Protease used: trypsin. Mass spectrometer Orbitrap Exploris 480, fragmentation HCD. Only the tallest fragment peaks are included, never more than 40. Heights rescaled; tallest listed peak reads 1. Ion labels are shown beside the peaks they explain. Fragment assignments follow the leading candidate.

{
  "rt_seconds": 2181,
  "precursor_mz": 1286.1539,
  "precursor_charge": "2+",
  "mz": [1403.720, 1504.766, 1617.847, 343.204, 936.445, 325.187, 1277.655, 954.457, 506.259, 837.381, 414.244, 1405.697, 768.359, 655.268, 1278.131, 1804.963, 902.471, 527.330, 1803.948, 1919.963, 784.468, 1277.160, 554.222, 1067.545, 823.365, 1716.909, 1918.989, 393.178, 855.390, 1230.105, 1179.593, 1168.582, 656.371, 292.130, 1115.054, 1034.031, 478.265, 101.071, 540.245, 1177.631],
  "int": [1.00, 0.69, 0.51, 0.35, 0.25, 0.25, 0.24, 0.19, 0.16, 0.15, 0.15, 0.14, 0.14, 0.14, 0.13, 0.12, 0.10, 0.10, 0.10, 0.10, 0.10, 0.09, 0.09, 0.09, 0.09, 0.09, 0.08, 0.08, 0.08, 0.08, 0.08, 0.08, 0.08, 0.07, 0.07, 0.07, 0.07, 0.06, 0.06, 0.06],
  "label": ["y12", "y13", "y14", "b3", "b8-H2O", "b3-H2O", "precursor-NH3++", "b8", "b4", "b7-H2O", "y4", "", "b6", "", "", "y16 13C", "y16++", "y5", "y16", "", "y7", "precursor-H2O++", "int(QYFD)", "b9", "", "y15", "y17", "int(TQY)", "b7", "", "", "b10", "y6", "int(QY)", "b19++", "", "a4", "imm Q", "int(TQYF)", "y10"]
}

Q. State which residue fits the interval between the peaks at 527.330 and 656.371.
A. The gap amounts to 129.041; the matching residue is glutamate (E) at residue mass 129.043.

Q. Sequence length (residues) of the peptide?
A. Number of residues: 22.

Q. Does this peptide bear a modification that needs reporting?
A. No, nothing to report.

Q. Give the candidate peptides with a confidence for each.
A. ITQYFDSVITPETYEKELAPAR
Conf.: confident